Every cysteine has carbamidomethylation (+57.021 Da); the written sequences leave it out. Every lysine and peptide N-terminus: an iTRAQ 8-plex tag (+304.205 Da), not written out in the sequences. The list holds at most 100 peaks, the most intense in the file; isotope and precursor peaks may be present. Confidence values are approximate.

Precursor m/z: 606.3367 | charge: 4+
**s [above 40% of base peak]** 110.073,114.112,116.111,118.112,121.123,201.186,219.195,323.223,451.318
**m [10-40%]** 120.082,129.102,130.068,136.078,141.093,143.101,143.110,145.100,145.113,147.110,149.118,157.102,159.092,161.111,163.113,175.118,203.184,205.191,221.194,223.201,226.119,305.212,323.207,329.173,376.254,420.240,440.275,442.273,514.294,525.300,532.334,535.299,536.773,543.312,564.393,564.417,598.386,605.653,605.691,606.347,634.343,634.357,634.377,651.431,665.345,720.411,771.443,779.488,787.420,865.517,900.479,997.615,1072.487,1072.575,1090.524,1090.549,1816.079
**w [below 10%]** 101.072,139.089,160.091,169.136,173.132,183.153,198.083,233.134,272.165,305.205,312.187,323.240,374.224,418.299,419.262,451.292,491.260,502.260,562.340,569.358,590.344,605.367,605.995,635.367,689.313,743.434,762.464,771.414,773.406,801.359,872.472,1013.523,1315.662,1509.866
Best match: HTPFSESPQQSLQSLK 99%
Modifications: only the fixed ones
Molecular formula: C93[13C]14H172N28[15N]2O33
Calculated mass: 2421.3113 Da
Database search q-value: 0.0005
Identified fragments:
m/z 101.07: immonium Q
m/z 110.07: immonium H
m/z 114.11: tag reporter
m/z 116.11: tag reporter
m/z 118.11: tag reporter
m/z 121.12: tag reporter
m/z 272.17: b2 2+
m/z 305.21: intact tag
m/z 442.27: b1
m/z 451.32: y1
m/z 502.26: b6 2+
m/z 525.30: b2-H2O
m/z 536.77: b7-H2O 2+
m/z 543.31: b2
m/z 564.39: y2
m/z 651.43: y3
m/z 762.46: y4-NH3
m/z 779.49: y4
m/z 1090.55: b7
m/z 1315.66: b9

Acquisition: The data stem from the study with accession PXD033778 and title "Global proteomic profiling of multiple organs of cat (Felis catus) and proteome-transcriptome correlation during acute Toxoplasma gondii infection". Species of origin: Felis catus. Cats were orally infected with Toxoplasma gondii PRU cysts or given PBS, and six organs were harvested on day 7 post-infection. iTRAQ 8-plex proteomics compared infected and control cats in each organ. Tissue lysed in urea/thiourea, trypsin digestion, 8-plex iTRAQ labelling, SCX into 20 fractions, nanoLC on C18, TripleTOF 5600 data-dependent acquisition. Recorded for this sample: time: 7 days post-infection. The peptides result from digestion with trypsin. The instrument used was TripleTOF 5600.